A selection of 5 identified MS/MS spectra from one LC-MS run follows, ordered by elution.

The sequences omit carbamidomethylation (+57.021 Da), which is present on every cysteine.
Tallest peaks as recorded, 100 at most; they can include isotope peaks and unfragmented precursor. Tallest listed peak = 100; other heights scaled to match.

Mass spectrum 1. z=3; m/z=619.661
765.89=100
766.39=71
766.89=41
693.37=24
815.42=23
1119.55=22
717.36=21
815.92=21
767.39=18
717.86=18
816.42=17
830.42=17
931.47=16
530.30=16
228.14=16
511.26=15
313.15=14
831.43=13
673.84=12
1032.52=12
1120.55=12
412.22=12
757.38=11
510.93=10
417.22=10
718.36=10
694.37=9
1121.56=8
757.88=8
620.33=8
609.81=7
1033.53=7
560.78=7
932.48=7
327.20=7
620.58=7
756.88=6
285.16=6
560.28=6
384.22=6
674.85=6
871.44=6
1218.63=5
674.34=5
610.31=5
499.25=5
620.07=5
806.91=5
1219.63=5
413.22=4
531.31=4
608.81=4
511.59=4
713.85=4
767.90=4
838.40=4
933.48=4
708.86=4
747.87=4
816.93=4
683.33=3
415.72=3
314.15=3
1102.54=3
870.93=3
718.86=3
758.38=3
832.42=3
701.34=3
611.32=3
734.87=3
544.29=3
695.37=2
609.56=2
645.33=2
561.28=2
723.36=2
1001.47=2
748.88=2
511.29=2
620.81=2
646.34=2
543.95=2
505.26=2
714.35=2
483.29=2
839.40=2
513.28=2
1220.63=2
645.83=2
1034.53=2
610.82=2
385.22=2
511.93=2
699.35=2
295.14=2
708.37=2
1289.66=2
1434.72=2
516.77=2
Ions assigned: b2 228.14, internal-PSGA 313.15, internal-PSGA+i 314.15, b3 327.20, internal-QVPS 412.22, internal-QVPS+i 413.22, y3 417.22, a5 483.29, y14(3+) 510.93, y14(3+)+i 511.26, b5 511.29, y14(3+)+2i 511.59, y14(3+)+3i 511.93, y15(3+) 543.95, y15(3+)+i 544.29, y10(2+) 609.81, y10(2+)+i 610.31, y10(2+)+2i 610.82, y10(2+)+3i 611.32, y11(2+) 645.33, y11(2+)+i 645.83, y11(2+)+2i 646.34, y12(2+) 673.84, y12(2+)+i 674.34, y12(2+)+2i 674.85, y13-NH3(2+) 708.86, y13(2+) 717.36, y13(2+)+i 717.86, y13(2+)+2i 718.36, y13(2+)+3i 718.86, y14-H2O(2+) 756.88, y14-NH3(2+) 757.38, y14-NH3(2+)+i 757.88, y14-NH3(2+)+2i 758.38, y14(2+) 765.89, y14(2+)+i 766.39, y14(2+)+2i 766.89, y14(2+)+3i 767.39, y15-NH3(2+) 806.91, y15(2+) 815.42, y15(2+)+i 815.92, y15(2+)+2i 816.42, y15(2+)+3i 816.93, y16-NH3(2+) 870.93, y16-NH3(2+)+i 871.44, y8-NH3 1001.47, y10 1218.63, y10+i 1219.63, y10+2i 1220.63, y11 1289.66
Likeliest peptide: VQVPSGAISTTHYVQNR
Probability: 90%

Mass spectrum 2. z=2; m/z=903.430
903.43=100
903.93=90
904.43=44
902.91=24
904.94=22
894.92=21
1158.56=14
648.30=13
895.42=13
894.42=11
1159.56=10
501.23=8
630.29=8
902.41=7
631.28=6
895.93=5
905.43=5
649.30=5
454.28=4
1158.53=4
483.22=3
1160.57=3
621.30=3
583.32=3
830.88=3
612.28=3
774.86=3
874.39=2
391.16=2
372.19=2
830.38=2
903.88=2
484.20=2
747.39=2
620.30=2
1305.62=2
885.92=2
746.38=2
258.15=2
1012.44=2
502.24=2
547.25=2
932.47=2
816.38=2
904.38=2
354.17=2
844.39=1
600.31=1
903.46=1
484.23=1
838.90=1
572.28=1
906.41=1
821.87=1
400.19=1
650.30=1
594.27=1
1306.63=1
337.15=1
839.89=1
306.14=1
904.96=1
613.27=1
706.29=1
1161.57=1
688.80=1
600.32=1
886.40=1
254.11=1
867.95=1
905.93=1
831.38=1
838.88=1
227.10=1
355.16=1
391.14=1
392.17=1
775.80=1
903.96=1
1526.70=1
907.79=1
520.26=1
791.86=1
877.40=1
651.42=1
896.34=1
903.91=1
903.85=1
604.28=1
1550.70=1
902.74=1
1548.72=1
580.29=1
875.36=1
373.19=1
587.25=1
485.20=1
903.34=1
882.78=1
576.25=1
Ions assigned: internal-PE 227.10, b2 258.15, b3-H2O 354.17, b3-NH3 355.16, b3 372.19, b3+i 373.19, internal-NEF 391.16, y4 454.28, b4-H2O 483.22, b4-NH3 484.20, b4-H2O+i 484.23, b4-NH3+i 485.20, b4 501.23, b4+i 502.24, internal-PEWY 576.25, y5 583.32, b9(2+) 612.28, a5 620.30, b5-H2O 630.29, b5-NH3 631.28, b5 648.30, b5+i 649.30, b5+2i 650.30, y6 746.38, y12(2+) 774.86, b13-NH3(2+) 821.87, b13(2+) 830.38, b13(2+)+i 830.88, b13(2+)+2i 831.38, y13(2+) 838.90, b7 874.39, precursor-H2O(2+) 894.42, precursor-NH3(2+) 894.92, precursor-NH3(2+)+i 895.42, precursor-NH3(2+)+2i 895.93, precursor(2+) 903.43, y7 932.47, y9 1158.56, y9+i 1159.56, y9+2i 1160.57, y9+3i 1161.57, y10 1305.62, y10+i 1306.63, y12 1548.72
Likeliest peptide: EKNEFPEWYEGLHK
Probability: 99%

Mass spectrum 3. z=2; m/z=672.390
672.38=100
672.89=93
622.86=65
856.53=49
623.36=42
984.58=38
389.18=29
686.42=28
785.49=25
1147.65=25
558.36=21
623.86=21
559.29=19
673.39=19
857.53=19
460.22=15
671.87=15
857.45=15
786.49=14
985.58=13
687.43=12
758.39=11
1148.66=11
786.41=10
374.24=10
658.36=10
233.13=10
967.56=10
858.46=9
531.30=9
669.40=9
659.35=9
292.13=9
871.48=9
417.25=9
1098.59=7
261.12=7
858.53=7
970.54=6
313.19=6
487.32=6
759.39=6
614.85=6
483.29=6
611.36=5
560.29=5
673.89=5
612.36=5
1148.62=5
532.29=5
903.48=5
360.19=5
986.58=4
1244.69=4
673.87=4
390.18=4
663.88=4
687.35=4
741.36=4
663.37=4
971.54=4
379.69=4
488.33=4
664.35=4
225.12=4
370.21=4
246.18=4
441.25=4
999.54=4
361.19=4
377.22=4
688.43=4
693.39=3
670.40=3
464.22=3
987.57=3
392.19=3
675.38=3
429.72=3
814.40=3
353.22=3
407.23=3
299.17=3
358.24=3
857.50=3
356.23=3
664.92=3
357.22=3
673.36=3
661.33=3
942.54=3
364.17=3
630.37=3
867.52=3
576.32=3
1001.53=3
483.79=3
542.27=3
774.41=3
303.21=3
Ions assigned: internal-PY-CO 233.13, y2 246.18, internal-PY 261.12, internal-YQ 292.13, internal-QAV 299.17, internal-QAL 313.19, y3-H2O 356.23, b3 360.19, y3 374.24, internal-PYQ 389.18, internal-PYQ+i 390.18, internal-QALQ 441.25, internal-PYQA 460.22, y4 487.32, a5 531.30, b5-NH3 542.27, y5 558.36, b5 559.29, b5+i 560.29, y11(2+) 622.86, y11(2+)+i 623.36, y11(2+)+2i 623.86, b6 658.36, precursor-NH3(2+) 663.88, y6-NH3 669.40, y6-NH3+i 670.40, precursor(2+) 672.38, precursor(2+)+i 672.89, precursor(2+)+2i 673.39, precursor(2+)+3i 673.89, y6 686.42, internal-PYQAVQ 687.35, y6+i 687.43, y6+2i 688.43, y7 785.49, b7 786.41, y7+i 786.49, y8 856.53, b8 857.45, y8+i 857.53, b8+i 858.46, y8+2i 858.53, a9 942.54, y9-NH3 967.56, b9 970.54, b9+i 971.54, y9 984.58, y9+i 985.58, y9+2i 986.58, b10 1098.59, y10 1147.65, y10+i 1148.66, y11 1244.69
Likeliest peptide: VPYQAVQALQVK
Probability: 99%

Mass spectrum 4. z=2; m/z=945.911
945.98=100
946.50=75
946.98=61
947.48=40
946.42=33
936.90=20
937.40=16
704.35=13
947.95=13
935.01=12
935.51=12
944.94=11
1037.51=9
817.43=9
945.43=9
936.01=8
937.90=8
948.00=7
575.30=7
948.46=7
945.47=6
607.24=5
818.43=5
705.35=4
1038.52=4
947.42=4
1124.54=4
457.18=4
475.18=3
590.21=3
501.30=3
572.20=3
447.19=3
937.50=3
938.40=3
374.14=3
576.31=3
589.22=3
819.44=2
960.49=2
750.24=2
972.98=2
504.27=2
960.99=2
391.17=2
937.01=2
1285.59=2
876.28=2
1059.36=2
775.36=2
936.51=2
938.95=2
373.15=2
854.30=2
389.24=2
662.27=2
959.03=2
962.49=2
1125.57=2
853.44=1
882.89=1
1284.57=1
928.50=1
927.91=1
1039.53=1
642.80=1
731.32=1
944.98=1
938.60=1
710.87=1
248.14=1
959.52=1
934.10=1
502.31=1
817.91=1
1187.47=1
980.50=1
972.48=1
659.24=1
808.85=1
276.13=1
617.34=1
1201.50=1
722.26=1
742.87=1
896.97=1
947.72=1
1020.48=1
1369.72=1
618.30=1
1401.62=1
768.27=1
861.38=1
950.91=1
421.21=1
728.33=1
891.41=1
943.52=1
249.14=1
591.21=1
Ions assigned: a2 248.14, b2 276.13, b3-H2O 373.15, b3-NH3 374.14, y3 389.24, b3 391.17, internal-SGYI 421.21, b4-NH3 475.18, y4 504.27, y5 575.30, y5+i 576.31, b5-H2O 589.22, b5-NH3 590.21, b5-NH3+i 591.21, b5 607.24, y11(2+) 642.80, y6 704.35, y6+i 705.35, b6-NH3 750.24, y7 817.43, y7+i 818.43, y7+2i 819.44, b7 854.30, precursor-H2O(2+) 936.90, precursor-H2O(2+)+i 937.40, precursor-H2O(2+)+2i 937.90, precursor-H2O(2+)+3i 938.40, y8-H2O 962.49, y8 980.50, y9-NH3 1020.48, y9 1037.51, y9+i 1038.52, y9+2i 1039.53, y10 1124.54, b10 1187.47, y11 1284.57
Likeliest peptide: QFDTDCSGYIEADELK
Probability: 99%

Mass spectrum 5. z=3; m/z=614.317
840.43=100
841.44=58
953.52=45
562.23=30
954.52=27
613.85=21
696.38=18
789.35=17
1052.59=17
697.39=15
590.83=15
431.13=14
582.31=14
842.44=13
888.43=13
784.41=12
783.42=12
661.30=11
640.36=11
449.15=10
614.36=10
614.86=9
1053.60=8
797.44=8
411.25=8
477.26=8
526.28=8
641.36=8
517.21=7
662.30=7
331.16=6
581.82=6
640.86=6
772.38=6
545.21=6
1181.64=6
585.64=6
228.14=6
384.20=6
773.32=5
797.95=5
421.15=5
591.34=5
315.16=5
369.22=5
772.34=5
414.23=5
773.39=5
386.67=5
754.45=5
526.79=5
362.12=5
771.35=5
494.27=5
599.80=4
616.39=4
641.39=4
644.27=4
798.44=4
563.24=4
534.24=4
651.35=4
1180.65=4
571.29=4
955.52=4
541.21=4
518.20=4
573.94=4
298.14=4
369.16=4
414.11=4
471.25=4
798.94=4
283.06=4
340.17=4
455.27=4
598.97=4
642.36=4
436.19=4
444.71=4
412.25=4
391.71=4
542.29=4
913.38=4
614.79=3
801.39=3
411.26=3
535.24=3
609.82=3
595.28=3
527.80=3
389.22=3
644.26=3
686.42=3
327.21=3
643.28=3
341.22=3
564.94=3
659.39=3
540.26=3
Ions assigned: internal-TVPI 411.26, y9(2+) 477.26, y10(2+) 526.79, y6 696.38, y6+i 697.39, b7-H2O 771.35, y7 783.42, y7+i 784.41, b7 789.35, y8 840.43, y8+i 841.44, y8+2i 842.44, b8 888.43, y9 953.52, y9+i 954.52, y9+2i 955.52, y10 1052.59, y10+i 1053.60
Likeliest peptide: MSCTVPIVLGSSLMFAK
Probability: 90%

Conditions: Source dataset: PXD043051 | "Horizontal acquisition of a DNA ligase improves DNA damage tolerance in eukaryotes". Sample source (organism): Adineta vaga. The peptides come from proteins digested with trypsin. Spectra from timsTOF Pro.